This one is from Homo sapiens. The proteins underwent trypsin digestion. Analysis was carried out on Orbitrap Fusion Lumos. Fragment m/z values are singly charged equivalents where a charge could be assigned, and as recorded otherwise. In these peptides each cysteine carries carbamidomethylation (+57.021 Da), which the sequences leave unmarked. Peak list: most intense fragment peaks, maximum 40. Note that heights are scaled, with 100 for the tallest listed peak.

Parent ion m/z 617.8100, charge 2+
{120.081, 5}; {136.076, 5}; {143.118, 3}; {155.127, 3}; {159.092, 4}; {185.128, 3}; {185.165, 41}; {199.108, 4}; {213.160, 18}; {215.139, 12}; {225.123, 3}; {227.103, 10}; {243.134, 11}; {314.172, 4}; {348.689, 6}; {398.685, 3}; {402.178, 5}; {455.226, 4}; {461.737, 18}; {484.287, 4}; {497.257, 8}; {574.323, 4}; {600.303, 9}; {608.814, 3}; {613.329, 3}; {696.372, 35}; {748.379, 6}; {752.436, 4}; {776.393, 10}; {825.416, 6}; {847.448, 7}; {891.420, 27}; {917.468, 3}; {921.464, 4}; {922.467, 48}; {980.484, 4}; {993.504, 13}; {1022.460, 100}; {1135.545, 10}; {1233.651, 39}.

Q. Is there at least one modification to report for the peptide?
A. Yes, a heavy SILAC label on K10.

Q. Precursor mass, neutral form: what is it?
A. Evaluating 2 × (m/z − 1.00728) gives 1233.605 Da.

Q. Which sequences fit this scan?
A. VIMDYESLEK[Label:13C(6)15N(2)]
Reliability: 0.99
Lower-ranked matches: -

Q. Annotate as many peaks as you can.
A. imm. Y = 136.076 | y1 = 155.127 | a2 = 185.165 | b2 = 213.160 | int LE-CO = 215.139 | int LE-H2O = 225.123 | int LE = 243.134 | y4 = 484.287 | y5 = 613.329 | y6 = 776.393 | y7 = 891.420 | y8 = 1022.460 | y9 = 1135.545

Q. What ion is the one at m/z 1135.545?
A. That peak, m/z 1135.545, is y9: the last 9 residues (IMDYESLEK), charge 1+.

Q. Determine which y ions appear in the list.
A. y1, y4, y5, y6, y7, y8 and y9.

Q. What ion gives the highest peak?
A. The peak at m/z 1022.460 is the ion y8, which here means the last 8 residues (MDYESLEK), charge 1+.

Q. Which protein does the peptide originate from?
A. Purine nucleoside phosphorylase (PNP, P00491), residues 245 to 254.